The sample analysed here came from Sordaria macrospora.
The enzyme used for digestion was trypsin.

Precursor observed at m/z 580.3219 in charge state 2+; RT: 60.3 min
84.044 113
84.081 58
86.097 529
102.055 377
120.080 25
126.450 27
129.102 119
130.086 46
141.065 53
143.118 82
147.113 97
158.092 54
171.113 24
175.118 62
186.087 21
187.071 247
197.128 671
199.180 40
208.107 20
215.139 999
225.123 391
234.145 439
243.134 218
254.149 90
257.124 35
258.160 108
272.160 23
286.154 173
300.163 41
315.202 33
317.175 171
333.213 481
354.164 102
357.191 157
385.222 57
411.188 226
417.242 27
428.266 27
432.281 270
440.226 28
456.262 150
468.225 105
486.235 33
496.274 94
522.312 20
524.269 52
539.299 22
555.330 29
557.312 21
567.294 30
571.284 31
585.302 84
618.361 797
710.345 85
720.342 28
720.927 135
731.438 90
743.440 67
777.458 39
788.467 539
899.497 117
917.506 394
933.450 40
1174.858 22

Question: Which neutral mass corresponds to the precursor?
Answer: The m/z less the proton mass (1.00728), all multiplied by 2, is 1158.629 Da.

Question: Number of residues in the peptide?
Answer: The peptide has 10 residues.

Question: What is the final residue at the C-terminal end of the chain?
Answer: Lysine, i.e. K.

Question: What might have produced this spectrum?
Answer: ELEGIWVVSK
Confidence: secure, 99%

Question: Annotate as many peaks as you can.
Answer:
immonium E-H2O 84.04
immonium K-NH3 84.08
immonium L/I 86.10
a1 102.06
y1-H2O 129.10
y1-NH3 130.09
int. GI-CO 143.12
y1 147.11
int. GI 171.11
int. EG 187.07
a2 215.14
b2-H2O 225.12
y2 234.15
b2 243.13
int. WV-CO 258.16
int. WV 286.15
y3-H2O 315.20
y3 333.21
b3-H2O 354.16
int. GIW 357.19
int. WVV 385.22
b4-H2O 411.19
y4 432.28
int. GIWV 456.26
int. EGIW 486.24
b5-H2O 524.27
y5 618.36
b6-H2O 710.35
y6 731.44
y7 788.47
y8-H2O 899.50
y8 917.51

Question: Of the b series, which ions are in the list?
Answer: b2.

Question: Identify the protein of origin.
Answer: Uncharacterized protein (SMACR_07132, A0A8S8ZXZ3), residues 229 to 238.